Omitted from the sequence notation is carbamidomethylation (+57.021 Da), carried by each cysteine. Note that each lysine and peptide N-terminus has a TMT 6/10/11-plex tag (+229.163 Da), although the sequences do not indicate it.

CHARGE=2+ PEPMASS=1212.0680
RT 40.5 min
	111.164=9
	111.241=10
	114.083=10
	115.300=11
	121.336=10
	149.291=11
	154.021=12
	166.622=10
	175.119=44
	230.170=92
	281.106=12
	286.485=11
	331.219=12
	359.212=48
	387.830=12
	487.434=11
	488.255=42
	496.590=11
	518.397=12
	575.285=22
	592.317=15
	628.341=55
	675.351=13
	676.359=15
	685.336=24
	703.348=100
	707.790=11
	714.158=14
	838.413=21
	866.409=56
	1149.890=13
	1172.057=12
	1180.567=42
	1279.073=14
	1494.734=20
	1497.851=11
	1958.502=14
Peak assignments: 175.12 (y1), 359.21 (b1), 488.26 (b2), 575.29 (b3), 703.35 (b4), 866.41 (b5), 628.34 (y5-64), 685.34 (b4-18), 331.22 (a1), 675.35 (a4), 838.41 (a5), 230.17 (whole tag)
Best hit: EESQYPLGGPEAEDQM[Oxidation]LER (fairly confident, 90%)
Modified residues: oxidation on M16
Intensity explained: 61%
Bonds covered: 6 of 18
Order not fixed by the main ion series: P6-E18

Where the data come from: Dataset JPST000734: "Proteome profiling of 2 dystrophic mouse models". organism=Mus musculus. Conditions of this sample: strain: C57BL/6 background; material: tibialis anterior muscle; health: mixed: healthy and Duchenne muscular dystrophy models; multiplexed genotypes: wild type, mdx, mdx52 (3 mice each); fraction: IEF fraction 06. Enzymatic digestion was performed using trypsin. Which instrument and fragmentation? Q Exactive and HCD.